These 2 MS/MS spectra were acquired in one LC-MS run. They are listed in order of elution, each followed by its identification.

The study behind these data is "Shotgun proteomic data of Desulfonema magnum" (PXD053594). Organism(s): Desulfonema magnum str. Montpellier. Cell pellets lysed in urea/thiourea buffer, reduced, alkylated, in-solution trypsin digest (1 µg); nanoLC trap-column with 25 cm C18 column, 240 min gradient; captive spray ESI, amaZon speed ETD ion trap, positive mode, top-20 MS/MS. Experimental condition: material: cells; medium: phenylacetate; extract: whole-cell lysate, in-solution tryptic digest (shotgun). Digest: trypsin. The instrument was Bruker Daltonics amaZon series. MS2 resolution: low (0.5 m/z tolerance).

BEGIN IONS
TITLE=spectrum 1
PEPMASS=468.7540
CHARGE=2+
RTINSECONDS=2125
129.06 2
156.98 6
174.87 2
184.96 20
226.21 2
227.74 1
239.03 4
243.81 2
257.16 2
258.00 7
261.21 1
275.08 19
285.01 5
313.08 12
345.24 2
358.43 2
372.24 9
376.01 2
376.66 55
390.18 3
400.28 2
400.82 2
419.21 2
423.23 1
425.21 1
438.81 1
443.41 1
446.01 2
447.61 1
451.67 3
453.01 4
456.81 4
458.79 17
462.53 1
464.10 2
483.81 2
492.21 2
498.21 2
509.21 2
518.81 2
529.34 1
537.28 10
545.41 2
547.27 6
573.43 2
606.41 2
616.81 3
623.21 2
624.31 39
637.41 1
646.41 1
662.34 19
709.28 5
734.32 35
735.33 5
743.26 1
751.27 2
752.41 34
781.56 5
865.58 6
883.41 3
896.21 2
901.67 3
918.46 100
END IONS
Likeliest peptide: ALQSFDQK [confident, 98%]
Annotated peaks:
184.96 b2
257.16 y2-18
275.08 y2
313.08 b3 or y5^2
372.24 y3-18 or a4
376.66 y6^2
390.18 y3
537.28 y4
547.27 b5
624.31 y5
662.34 b6
734.32 y6-18
752.41 y6
865.58 y7

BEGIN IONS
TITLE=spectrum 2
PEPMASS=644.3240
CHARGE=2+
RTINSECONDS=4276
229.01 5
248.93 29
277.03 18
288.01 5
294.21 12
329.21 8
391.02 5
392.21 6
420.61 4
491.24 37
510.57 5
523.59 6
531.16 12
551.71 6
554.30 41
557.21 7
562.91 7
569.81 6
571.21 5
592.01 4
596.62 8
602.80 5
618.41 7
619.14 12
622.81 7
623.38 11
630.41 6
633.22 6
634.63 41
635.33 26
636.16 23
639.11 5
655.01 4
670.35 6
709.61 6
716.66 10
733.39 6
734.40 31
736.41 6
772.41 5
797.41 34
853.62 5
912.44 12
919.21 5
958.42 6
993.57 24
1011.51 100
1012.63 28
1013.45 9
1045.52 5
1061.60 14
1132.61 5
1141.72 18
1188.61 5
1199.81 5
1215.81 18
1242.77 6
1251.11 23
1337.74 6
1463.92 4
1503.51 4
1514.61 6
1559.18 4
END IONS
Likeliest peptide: YIVDKDFMEK [confident, 99%]
Annotated peaks:
277.03 b2
491.24 b4
554.30 y4
635.33 parent-18^2
734.40 b6
797.41 y6
912.44 y7
993.57 y8-18
1011.51 y8
1012.63 y8 M+1
1141.72 b9